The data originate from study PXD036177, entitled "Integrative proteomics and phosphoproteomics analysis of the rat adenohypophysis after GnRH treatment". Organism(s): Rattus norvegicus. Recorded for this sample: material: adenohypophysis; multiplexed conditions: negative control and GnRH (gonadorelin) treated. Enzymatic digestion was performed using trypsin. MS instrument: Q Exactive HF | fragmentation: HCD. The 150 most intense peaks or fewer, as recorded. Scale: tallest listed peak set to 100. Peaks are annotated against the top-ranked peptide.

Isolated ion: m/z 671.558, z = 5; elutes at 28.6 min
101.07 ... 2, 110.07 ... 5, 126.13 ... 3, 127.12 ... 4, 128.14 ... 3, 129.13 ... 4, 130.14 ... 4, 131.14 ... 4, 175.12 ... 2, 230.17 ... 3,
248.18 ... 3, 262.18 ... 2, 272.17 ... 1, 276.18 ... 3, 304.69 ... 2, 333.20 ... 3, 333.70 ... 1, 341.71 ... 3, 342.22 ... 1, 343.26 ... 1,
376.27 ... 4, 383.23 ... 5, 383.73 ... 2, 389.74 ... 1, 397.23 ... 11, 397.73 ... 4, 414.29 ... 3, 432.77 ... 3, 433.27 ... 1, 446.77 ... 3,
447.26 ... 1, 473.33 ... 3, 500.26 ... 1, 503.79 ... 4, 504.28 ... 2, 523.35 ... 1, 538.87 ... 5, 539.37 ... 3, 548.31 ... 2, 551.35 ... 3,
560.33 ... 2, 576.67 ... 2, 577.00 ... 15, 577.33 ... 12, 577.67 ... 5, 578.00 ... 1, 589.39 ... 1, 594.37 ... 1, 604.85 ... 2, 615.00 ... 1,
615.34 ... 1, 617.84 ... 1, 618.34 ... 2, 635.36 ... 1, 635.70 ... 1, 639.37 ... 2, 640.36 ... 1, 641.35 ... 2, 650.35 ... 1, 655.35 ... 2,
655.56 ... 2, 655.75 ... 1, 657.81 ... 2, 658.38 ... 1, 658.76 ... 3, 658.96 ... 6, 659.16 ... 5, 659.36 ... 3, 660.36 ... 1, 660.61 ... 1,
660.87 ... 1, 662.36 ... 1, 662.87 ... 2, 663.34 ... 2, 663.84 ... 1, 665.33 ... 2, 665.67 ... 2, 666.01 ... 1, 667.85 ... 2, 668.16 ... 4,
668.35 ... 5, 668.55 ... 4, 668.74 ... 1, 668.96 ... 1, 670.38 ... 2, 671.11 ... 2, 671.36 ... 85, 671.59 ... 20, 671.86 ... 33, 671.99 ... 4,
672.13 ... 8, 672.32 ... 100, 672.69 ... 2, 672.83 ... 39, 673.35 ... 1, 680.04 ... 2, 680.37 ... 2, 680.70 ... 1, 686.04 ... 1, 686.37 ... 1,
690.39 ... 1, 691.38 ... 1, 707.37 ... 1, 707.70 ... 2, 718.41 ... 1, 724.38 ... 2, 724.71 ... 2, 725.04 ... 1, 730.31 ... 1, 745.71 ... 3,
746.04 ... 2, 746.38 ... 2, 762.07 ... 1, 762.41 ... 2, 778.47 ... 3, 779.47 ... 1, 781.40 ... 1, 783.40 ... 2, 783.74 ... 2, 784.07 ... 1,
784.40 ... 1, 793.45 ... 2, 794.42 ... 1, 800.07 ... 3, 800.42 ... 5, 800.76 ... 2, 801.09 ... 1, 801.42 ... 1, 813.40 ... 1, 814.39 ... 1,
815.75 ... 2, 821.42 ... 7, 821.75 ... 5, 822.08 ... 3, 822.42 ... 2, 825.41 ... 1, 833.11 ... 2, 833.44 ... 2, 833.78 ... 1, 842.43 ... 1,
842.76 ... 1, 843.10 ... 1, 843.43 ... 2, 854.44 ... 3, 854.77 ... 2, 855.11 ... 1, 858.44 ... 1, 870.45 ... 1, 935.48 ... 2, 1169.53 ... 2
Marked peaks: 376.27 y1 +K(+229.16), 473.33 y2 +P, 538.87 y5^2 +FVK(+229.16), 718.41 y8^2 +DED, 577.00 y10^3 +HR, 707.37 y13^3 +M(+15.99)ED, 745.71 y14^3 +D, 783.40 y15^3 +L, 821.42 y16^3 +N, 854.44 y17^3 +V, 343.26 b1 +(+229.16)-L, 414.29 b2 +A, 551.35 b3 +H, 276.18 b3^2, 304.69 b4^2 +G, 333.20 b5^2 +G, 793.45 b6 +Q, 397.23 b6^2, 446.77 b7^2 +V, 503.79 b8^2 +N, 560.33 b9^2 +L, 617.84 b10^2 +D, 813.40 b13^2 +M(+15.99)ED, 523.35 a3, 658.76 precursor-CH4SO^5, 101.07 imm(Q), 110.07 imm(H), 230.17 cleaved tag, 126.13 tag reporter, 127.12 tag reporter, 128.14 tag reporter, 129.13 tag reporter, 130.14 tag reporter, 131.14 tag reporter, 333.70 b5^2+i, 397.73 b6^2+i, 447.26 b7^2+i, 539.37 y5^2+i, 577.33 y10^3+i, 577.67 y10^3+2i, 578.00 y10^3+3i, 618.34 b10^2+i, 658.96 precursor-CH4SO^5+i, 659.16 precursor-CH4SO^5+2i, 659.36 precursor-CH4SO^5+3i, 707.70 y13^3+i, 746.04 y14^3+i, 746.38 y14^3+2i, 821.75 y16^3+i, 822.08 y16^3+2i, 822.42 y16^3+3i, 854.77 y17^3+i, 855.11 y17^3+2i
Candidate: (+229.16)-LAHGGQVNLDM(+15.99)EDHRDEDFVK(+229.16)PK(+229.16)
Match confidence: 99%
Modifications: a TMT 6/10/11-plex tag on the N-terminus, oxidation on M11, a TMT 6/10/11-plex tag on K21 and a TMT 6/10/11-plex tag on K23
Chemical formula: C137[13C]12H236N37[15N]3O45S
Calculated monoisotopic mass: 3352.7443 Da
Intensity explained: 29%
Bonds covered: 15 of 22
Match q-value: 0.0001
Protein: NSFL1 cofactor p47 (Nsfl1c, O35987)
Protein positions: 225-247
Neutral mass: 3352.754 Da